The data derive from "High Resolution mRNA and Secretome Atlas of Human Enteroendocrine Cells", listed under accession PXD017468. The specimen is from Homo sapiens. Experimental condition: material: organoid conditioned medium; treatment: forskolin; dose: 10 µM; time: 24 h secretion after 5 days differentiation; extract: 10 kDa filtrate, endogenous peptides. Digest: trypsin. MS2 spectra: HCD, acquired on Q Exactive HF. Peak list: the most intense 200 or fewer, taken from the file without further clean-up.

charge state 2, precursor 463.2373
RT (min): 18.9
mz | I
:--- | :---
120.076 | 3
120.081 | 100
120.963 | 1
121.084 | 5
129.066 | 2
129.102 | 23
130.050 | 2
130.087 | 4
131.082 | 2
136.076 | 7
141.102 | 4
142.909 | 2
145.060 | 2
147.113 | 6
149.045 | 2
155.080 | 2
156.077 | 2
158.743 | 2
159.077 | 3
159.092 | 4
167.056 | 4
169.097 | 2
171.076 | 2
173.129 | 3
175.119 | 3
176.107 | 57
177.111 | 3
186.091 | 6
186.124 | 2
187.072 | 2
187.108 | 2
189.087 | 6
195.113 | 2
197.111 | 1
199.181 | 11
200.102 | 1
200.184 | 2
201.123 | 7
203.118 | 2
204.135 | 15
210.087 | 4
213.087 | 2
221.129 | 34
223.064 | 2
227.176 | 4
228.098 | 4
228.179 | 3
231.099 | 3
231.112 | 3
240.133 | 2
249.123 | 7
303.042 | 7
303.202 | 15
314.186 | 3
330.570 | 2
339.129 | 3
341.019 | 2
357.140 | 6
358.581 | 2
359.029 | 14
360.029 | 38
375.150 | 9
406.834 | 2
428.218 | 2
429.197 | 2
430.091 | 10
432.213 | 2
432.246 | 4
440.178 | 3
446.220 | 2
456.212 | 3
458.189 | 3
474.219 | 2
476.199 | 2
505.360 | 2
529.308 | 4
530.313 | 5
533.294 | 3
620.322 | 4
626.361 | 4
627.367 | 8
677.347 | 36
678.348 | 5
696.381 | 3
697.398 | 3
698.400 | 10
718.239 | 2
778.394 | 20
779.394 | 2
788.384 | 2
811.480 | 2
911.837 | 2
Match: FTGSTEVGK
Confidence: 99%
Other contenders: none close
Elemental formula: C40H64N10O15; Monoisotopic mass: 924.4553 Da; Intensity explained: 50%; Cleavages seen: 8 of 8; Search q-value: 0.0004; Observed mass: 924.460 Da; Peptide ends: one end was not made by the enzyme; Residues whose order the peaks leave open: none
Ion assignments: F immonium (120.081); y7+ (677.347); a2+ (221.129); y1-H2O+ (129.102); y8+ (778.394); y2+ (204.135); y3+ (303.202); internal GSTE (375.150); b2+ (249.123); internal ST (189.087); y1+ (147.113); y7+ isotope (678.348); F immonium isotope (121.084); y4+ (432.246); y1-NH3+ (130.087); y6+ (620.322); internal TE (231.099); y5+ (533.294); internal TG (159.077); b2-H2O+ (231.112); internal TE-H2O (213.087); y8+ isotope (779.394); internal TG-CO (131.082); internal ST-H2O (171.076); y2-H2O+ (186.124); y2-NH3+ (187.108); internal GS (145.060)